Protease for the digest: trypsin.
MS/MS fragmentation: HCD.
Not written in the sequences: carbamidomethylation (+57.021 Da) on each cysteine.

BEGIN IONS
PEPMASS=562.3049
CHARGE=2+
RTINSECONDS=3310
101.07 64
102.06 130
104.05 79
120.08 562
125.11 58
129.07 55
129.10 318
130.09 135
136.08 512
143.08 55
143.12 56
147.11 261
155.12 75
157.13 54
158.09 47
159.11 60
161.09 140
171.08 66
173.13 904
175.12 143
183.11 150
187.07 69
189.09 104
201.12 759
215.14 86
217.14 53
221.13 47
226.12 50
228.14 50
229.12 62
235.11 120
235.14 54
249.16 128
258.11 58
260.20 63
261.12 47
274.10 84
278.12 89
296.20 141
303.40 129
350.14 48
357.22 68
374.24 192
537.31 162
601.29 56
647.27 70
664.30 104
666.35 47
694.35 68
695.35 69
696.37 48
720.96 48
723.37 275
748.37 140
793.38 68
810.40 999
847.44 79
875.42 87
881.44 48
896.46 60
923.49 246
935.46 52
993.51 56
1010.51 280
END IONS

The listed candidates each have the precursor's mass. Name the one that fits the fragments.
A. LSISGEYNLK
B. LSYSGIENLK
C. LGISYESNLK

A
The counts of b and y ions that match are 10 for A, 6 for B and 4 for C.

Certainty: 0.99
Interpreted peaks: 147.11 [y1], 260.20 [y2], 374.24 [y3], 537.31 [y4], 666.35 [y5], 723.37 [y6], 810.40 [y7], 923.49 [y8], 1010.51 [y9], 201.12 [b2], 129.10 [y1-H2O], 130.09 [y1-NH3], 357.22 [y3-NH3], 793.38 [y7-NH3], 183.11 [b2-H2O], 296.20 [b3-H2O], 173.13 [a2], 187.07 [int GE], 228.14 [int NL], 274.10 [int SGE], 278.12 [int YN], 102.06 [imm E], 136.08 [imm Y]